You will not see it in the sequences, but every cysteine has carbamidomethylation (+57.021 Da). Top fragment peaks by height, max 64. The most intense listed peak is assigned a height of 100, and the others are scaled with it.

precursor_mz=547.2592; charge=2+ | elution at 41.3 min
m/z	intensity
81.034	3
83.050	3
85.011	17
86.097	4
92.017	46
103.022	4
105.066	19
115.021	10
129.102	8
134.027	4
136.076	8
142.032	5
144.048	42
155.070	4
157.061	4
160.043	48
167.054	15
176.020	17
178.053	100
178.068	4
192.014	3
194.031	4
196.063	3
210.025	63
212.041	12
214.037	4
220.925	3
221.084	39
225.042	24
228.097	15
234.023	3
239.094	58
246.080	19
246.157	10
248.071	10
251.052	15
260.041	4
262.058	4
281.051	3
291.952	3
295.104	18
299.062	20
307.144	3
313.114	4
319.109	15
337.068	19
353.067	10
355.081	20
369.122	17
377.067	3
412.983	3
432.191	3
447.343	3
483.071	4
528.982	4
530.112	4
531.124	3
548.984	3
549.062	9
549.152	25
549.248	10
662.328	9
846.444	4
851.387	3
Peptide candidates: {"SCALINQKC": "very weak"}
Measured neutral mass: 1092.504 Da
Assigned peaks:
81.034	3	none
83.050	3	none
85.011	17	none
86.097	4	Imm-L/I
92.017	46	none
103.022	4	none
105.066	19	none
115.021	10	none
129.102	8	none
134.027	4	none
136.076	8	none
142.032	5	none
144.048	42	none
155.070	4	none
157.061	4	none
160.043	48	none
167.054	15	none
176.020	17	none
178.053	100	none
178.068	4	none
192.014	3	none
194.031	4	none
196.063	3	none
210.025	63	none
212.041	12	none
214.037	4	none
220.925	3	none
221.084	39	none
225.042	24	none
228.097	15	none
234.023	3	none
239.094	58	none
246.080	19	none
246.157	10	none
248.071	10	b2
251.052	15	none
260.041	4	none
262.058	4	none
281.051	3	none
291.952	3	none
295.104	18	none
299.062	20	none
307.144	3	y2
313.114	4	none
319.109	15	b3
337.068	19	none
353.067	10	none
355.081	20	none
369.122	17	none
377.067	3	none
412.983	3	none
432.191	3	b4
447.343	3	none
483.071	4	none
528.982	4	none
530.112	4	none
531.124	3	none
548.984	3	none
549.062	9	none
549.152	25	none
549.248	10	y4
662.328	9	y5
846.444	4	y7
851.387	3	none

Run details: The sample analysed here came from Arabidopsis thaliana. Sample details: material: seedlings; medium: liquid GM medium; extract: GFP-Trap pull-down eluate. Proteins were cut into peptides with trypsin. Note that the data were acquired on Q Exactive with HCD fragmentation.